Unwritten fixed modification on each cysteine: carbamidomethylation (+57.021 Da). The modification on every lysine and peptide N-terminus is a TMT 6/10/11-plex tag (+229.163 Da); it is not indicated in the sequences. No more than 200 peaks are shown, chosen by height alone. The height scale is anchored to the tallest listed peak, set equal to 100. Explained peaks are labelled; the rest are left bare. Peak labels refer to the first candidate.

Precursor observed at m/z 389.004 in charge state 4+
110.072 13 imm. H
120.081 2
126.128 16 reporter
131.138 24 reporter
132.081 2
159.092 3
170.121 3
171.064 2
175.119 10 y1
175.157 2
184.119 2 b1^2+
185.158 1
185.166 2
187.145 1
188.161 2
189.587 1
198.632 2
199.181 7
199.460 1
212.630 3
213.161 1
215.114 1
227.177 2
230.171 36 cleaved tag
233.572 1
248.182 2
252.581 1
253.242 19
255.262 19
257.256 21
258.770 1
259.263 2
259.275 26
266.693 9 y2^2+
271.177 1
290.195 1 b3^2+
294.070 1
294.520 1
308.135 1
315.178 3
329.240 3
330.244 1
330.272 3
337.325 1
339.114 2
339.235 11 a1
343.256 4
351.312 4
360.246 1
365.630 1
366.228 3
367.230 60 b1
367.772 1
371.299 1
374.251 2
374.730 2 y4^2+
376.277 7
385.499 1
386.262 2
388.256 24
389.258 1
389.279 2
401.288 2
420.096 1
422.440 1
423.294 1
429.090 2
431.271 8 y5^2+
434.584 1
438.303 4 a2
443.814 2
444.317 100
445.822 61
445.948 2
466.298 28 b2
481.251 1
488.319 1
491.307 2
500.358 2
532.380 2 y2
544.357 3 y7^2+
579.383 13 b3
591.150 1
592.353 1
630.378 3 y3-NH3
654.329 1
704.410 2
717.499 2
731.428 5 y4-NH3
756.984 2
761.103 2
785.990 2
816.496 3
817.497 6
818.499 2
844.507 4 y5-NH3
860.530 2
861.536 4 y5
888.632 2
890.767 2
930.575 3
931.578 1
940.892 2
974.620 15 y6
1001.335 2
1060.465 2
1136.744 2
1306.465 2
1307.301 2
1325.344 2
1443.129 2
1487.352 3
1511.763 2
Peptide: HVLIITDKR
Estimated confidence: firm, 99%
Modified residues: only the fixed ones
Calculated mass: 1551.9866 Da
Bond coverage: 7 of 8
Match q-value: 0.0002
Observed mass: 1551.987 Da
Order not shown by the fragments: T6-D7

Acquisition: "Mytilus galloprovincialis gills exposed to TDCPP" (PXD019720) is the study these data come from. Organism of origin: Mytilus galloprovincialis. The protein sample was treated with trypsin for digestion. The instrument used was LTQ Orbitrap Elite.